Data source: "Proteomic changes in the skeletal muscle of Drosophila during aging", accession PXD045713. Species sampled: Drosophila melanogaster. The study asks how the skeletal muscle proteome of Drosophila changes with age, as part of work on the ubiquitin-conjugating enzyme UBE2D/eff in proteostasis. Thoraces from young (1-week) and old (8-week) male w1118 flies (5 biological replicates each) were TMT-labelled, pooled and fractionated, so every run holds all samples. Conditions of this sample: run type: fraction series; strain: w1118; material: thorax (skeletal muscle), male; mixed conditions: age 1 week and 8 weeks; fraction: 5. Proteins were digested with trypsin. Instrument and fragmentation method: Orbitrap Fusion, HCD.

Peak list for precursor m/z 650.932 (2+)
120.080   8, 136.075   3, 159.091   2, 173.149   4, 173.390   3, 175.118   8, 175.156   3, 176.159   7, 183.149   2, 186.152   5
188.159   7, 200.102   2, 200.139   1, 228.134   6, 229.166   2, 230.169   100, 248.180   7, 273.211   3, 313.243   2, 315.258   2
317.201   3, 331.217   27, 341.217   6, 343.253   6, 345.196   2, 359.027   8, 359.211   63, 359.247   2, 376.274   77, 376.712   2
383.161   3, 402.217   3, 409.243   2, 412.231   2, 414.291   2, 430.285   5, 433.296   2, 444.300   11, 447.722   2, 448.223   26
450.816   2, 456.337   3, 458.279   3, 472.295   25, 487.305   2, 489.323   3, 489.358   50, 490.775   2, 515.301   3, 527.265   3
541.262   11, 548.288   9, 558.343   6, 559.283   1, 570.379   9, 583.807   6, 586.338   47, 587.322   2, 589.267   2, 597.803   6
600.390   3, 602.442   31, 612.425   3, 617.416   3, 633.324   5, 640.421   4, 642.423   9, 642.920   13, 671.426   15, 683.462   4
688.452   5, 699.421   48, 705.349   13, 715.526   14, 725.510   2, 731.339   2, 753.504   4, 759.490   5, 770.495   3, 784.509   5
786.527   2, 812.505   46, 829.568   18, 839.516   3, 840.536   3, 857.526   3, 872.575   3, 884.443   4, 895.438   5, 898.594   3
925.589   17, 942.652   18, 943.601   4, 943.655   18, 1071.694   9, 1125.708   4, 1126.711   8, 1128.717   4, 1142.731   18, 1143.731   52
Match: (+229.16)-ELNLLLK(+229.16)
Assignment confidence: 98%
Formula: C55[13C]8H111N11[15N]2O15; Intensity explained: 63%; Observed mass: 1299.849 Da; Residues whose order the peaks leave open: none
Assignments:
230.169: tag ion
376.274: y1
359.211: b1
489.358: y2
699.421: b4
586.338: b3
812.505: b5
602.442: y3
331.217: a1
472.295: b2
943.655: y6 13C
829.568: y5
942.652: y6
925.589: b6
671.426: a4
715.526: y4
642.920: precursor-NH3 2+ 13C
444.300: a2
642.423: precursor-NH3 2+
341.217: int. LNL
558.343: a3
228.134: int. LN
784.509: a5
359.247: y1-NH3
200.139: int. LN-CO